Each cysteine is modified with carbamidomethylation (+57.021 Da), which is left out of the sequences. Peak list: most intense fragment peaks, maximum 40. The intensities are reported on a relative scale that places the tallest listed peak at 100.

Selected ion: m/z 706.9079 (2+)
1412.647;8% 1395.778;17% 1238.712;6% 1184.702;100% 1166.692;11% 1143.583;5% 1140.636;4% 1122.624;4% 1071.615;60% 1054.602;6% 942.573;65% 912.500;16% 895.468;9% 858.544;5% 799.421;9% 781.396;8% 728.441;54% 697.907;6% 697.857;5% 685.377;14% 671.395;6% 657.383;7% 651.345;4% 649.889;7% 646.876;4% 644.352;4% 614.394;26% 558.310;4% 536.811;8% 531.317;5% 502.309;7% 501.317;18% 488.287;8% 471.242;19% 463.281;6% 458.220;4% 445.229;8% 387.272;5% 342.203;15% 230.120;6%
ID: DLLEK[+86.0368]NINIVR, fairly confident, 90%
Modified residues: hydroxyisobutyrylation on K5; Elemental formula: C62H109N17O20; Cleavages seen: 8 of 10; Peptide ends: one end was not made by the enzyme; Residues the ladder does not order: D1-L2, I9-V10
Labelled peaks: b3 (342.203); y3 (387.272); y7-NH3^2+ (463.281); b4 (471.242); y4 (501.317); y5 (614.394); a5 (657.383); b5 (685.377); parent-H2O^2+ (697.907); y6 (728.441); b6 (799.421); b7-NH3 (895.468); b7 (912.500); y7 (942.573); y8-NH3 (1054.602); y8 (1071.615); y9-H2O (1166.692); y9 (1184.702); b10 (1238.712)

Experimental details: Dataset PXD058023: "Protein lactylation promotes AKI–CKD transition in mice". Organism: Mus musculus. Recorded for this sample: material: kidney. Digestion protease: trypsin. Acquisition instrument: timsTOF Pro. Processing: isotope clusters collapsed and converted to charge 1; other peaks left as measured.